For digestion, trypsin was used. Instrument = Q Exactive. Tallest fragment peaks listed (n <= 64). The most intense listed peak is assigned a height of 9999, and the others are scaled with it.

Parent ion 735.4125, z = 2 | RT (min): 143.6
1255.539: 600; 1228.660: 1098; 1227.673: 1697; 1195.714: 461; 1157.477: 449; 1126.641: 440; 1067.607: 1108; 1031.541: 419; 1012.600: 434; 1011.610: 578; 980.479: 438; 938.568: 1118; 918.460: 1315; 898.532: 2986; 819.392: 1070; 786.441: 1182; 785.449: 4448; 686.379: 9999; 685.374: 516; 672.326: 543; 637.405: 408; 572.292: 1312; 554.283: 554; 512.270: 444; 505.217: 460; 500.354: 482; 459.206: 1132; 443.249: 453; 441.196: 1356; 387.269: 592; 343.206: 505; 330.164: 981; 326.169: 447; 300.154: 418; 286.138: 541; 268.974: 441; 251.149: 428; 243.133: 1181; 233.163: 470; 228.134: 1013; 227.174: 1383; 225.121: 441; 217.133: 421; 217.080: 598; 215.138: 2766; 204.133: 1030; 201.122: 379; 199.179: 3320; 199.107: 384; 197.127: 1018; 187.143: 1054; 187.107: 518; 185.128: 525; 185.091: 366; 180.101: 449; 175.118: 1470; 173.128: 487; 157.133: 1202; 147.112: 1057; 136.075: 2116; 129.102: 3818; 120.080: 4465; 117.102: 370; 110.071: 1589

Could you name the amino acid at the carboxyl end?
That is arginine (R).

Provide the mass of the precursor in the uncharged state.
1468.810 Da, obtained as 2 × (m/z − 1.00728).

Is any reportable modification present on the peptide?
No, none to report.

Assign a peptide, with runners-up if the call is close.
{"EITDLLVPAELTR": 0.99}

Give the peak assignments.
[(175.118, "y(1)"), (197.127, "internal-VP"), (199.179, "internal-LL-CO"), (215.138, "a(2)"), (217.080, "internal-TD"), (225.121, "b(2)-H2O"), (227.174, "internal-LL"), (243.133, "b(2)"), (326.169, "b(3)-H2O"), (330.164, "internal-ITD"), (441.196, "b(4)-H2O"), (443.249, "internal-ITDL"), (459.206, "b(4)"), (512.270, "internal-PAELT"), (554.283, "b(5)-H2O"), (572.292, "b(5)"), (685.374, "b(6)"), (686.379, "y(6)"), (785.449, "y(7)"), (898.532, "y(8)"), (1011.610, "y(9)"), (1126.641, "y(10)")]
Probably co-isolated: YGFAIVFPDTSPR, charge 2, m/z 735.37; its peaks: y(6) 672.326, y(7) 819.392, y(8) 918.460, y(9) 1031.541